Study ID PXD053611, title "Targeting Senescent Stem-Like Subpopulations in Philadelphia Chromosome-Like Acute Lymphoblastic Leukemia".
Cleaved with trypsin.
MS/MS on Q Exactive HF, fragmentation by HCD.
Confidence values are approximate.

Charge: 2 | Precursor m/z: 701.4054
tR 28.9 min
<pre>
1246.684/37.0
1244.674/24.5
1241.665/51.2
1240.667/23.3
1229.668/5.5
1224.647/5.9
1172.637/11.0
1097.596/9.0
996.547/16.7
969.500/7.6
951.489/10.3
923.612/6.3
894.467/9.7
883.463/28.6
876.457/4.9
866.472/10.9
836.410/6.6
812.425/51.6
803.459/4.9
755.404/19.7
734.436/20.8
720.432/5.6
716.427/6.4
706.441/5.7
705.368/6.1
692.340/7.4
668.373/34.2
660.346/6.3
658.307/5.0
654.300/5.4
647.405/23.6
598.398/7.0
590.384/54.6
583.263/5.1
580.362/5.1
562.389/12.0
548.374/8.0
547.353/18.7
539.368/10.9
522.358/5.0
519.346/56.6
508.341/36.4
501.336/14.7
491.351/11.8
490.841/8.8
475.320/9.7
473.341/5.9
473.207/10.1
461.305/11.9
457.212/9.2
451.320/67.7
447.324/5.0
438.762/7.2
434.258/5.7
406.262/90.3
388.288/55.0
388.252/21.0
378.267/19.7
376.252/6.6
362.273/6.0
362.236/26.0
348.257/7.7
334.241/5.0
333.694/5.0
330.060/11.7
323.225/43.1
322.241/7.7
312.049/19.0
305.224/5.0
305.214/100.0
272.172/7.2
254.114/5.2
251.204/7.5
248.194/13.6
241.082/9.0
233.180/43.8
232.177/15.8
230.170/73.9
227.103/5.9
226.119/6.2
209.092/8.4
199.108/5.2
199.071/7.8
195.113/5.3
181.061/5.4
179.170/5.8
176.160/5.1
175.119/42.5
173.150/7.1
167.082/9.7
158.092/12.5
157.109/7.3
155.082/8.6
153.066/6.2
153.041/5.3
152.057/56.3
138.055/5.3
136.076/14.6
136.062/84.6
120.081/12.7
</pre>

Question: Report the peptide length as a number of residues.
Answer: 8 residues.

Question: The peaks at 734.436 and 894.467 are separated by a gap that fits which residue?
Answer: The gap is 160.031, which matches cysteine (C) with carbamidomethylation, residue mass 160.031.

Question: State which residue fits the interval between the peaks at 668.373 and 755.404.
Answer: The residue mass of serine (S) is 87.032, which matches the gap of 87.031.

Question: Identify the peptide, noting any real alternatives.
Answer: (+304.21)-TLAGSC(+57.02)GK(+304.21) (prob. 0.99)

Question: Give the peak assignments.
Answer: 451.320: y1; 508.341: y2; 668.373: y3; 755.404: y4; 812.425: y5; 883.463: y6; 996.547: y7; 406.262: b1; 519.346: b2; 590.384: b3; 647.405: b4; 734.436: b5; 894.467: b6; 951.489: b7; 501.336: b2-H2O; 716.427: b5-H2O; 876.457: b6-H2O; 378.267: a1; 491.351: a2; 562.389: a3; 706.441: a5; 866.472: a6; 305.214: cleaved tag

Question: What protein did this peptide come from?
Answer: Chromatin assembly factor 1 subunit A (Chaf1a, Q9QWF0), residues 439 to 446.